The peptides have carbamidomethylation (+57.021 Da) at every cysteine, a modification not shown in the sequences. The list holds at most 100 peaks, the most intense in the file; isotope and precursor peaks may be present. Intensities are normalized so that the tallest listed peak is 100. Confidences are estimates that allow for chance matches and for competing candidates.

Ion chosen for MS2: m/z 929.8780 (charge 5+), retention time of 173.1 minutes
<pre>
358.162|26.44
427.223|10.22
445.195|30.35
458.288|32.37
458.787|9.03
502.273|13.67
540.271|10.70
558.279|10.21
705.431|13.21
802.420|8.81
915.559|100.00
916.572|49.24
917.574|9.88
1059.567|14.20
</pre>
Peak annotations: 705.431 y6, 458.288 y8^2+ +PI, 445.195 b4, 558.279 b5 +I, 540.271 b5-H2O, 358.162 IDE internal, 427.223 PLTD internal, 458.787 y8^2+ M+1
Hits:
* SIDEIVPLTDLFFEEFPELSKEEKEFMTGETVPIVLQAFK | 60%

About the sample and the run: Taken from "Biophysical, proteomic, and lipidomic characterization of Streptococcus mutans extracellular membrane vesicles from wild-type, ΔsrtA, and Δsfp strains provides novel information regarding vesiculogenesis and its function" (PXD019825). Derived from Streptococcus mutans serotype C. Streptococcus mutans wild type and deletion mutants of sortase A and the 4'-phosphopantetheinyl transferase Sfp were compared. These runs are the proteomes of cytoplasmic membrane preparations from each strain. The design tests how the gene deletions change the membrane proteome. Sample conditions: material: cytoplasmic membrane; medium: Terleckyj defined medium; genotype: srtA deletion. Proteins were digested with trypsin. The measurements were made on Q Exactive HF.